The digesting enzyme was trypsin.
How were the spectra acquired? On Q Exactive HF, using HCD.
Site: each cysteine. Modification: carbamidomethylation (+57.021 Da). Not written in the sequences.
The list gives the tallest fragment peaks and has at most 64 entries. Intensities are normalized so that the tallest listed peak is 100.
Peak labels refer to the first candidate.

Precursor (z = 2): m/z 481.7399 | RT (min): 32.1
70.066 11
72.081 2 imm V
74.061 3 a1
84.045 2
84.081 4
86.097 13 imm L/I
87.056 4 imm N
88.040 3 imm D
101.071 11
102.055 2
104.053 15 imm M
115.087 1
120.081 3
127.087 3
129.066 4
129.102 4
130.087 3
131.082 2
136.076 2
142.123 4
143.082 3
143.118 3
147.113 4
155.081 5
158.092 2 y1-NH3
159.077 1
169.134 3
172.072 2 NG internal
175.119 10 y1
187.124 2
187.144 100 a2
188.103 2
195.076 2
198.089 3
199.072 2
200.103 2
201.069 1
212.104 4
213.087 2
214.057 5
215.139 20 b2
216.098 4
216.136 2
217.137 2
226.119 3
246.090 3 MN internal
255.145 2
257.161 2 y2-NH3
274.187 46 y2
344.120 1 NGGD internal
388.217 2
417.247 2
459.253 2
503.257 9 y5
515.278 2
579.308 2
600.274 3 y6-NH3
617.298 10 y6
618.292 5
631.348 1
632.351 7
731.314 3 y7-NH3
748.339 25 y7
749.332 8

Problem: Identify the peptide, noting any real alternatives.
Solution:
- TIMNGGDVR [0.99]

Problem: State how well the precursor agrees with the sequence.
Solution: Theoretical m/z 481.7398; mass error +0.1 ppm.

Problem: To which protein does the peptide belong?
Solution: Rhodopsin kinase GRK1 (Grk1, Q9WVL4, Mus musculus), residues 268 to 276.